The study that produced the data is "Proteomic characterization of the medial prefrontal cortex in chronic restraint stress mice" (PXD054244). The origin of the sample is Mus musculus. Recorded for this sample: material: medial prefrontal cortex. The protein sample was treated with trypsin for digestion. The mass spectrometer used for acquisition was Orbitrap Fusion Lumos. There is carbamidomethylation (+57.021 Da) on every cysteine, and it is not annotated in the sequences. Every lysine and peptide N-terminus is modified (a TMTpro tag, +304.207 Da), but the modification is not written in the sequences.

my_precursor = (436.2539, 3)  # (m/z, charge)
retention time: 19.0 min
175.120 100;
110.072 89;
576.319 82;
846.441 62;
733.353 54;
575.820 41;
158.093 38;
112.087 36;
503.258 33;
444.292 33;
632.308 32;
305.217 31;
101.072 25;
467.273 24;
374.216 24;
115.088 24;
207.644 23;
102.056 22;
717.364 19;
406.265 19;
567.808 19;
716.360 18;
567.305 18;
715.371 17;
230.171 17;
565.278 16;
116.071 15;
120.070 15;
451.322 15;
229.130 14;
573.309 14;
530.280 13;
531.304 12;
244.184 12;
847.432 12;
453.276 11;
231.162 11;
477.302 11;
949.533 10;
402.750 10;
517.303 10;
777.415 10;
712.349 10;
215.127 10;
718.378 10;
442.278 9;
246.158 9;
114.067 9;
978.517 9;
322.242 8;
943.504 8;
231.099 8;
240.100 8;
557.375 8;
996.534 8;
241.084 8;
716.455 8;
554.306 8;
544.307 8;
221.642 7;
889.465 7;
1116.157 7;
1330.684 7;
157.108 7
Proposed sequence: RITEEQAR
Posterior probability: 50%
Other contenders: RLTEEQAR (confidence 50%)
Leucine and isoleucine cannot be told apart here.
Measured neutral mass: 1305.740 Da
Ion assignments, taking the likeliest candidate:
101.072 → Imm-Q
102.056 → Imm-E
112.087 → Imm-R-NH3
157.108 → y1-H2O
158.093 → y1-NH3
175.120 → y1
229.130 → y2-NH3
231.162 → b1^2+
246.158 → y2
305.217 → cleaved tag
374.216 → y3
402.750 → b4^2+
467.273 → b5^2+
503.258 → y4
531.304 → b6^2+
557.375 → b2-NH3
632.308 → y5
733.353 → y6
846.441 → y7